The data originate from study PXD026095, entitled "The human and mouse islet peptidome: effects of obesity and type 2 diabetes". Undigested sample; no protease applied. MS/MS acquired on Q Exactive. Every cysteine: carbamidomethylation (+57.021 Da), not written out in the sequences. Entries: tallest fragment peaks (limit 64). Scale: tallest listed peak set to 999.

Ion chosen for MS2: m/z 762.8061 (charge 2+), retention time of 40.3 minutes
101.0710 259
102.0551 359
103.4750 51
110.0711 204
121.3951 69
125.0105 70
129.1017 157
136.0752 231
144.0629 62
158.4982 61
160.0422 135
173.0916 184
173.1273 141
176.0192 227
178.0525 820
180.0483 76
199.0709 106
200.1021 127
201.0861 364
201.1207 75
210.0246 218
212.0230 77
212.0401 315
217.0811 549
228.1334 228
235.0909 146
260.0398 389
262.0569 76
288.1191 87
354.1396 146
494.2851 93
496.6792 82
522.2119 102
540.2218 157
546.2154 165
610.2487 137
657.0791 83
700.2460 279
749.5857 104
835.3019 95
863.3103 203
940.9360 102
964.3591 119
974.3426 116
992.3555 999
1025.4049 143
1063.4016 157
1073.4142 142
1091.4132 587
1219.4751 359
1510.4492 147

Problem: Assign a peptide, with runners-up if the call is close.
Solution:
- ESHWCYEVQAES [0.99]

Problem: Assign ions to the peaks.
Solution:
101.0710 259 imm Q
102.0551 359 a1
103.4750 51 ?
110.0711 204 imm H
121.3951 69 ?
125.0105 70 ?
129.1017 157 ?
136.0752 231 imm Y
144.0629 62 ?
158.4982 61 ?
160.0422 135 ?
173.0916 184 int(AE-28)
173.1273 141 ?
176.0192 227 ?
178.0525 820 ?
180.0483 76 ?
199.0709 106 b2-18
200.1021 127 int(QA)
201.0861 364 int(AE)
201.1207 75 ?
210.0246 218 ?
212.0230 77 ?
212.0401 315 ?
217.0811 549 b2
228.1334 228 int(VQ)
235.0909 146 y2
260.0398 389 ?
262.0569 76 ?
288.1191 87 y3-18
354.1396 146 b3
494.2851 93 ?
496.6792 82 b7^2
522.2119 102 b4-18
540.2218 157 b4
546.2154 165 b8^2
610.2487 137 b9^2
657.0791 83 ?
700.2460 279 b5
749.5857 104 ?
835.3019 95 ?
863.3103 203 b6
940.9360 102 ?
964.3591 119 a7
974.3426 116 b7-18
992.3555 999 b7
1025.4049 143 ?
1063.4016 157 ?
1073.4142 142 b8-18
1091.4132 587 b8
1219.4751 359 b9
1510.4492 147 ?

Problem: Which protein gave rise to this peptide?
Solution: Carbonic anhydrase 4 (CA4, P22748, Homo sapiens), residues 20 to 31.

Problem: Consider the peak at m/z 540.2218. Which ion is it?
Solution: m/z 540.2218, ion b4, the first 4 residues (ESHW), charge 1+.

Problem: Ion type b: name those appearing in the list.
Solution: b2, b3, b4, b5, b6, b7, b8 and b9.

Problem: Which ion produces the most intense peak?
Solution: The signal at m/z 992.3555 corresponds to b7, namely the first 7 residues (ESHWCYE), charge 1+.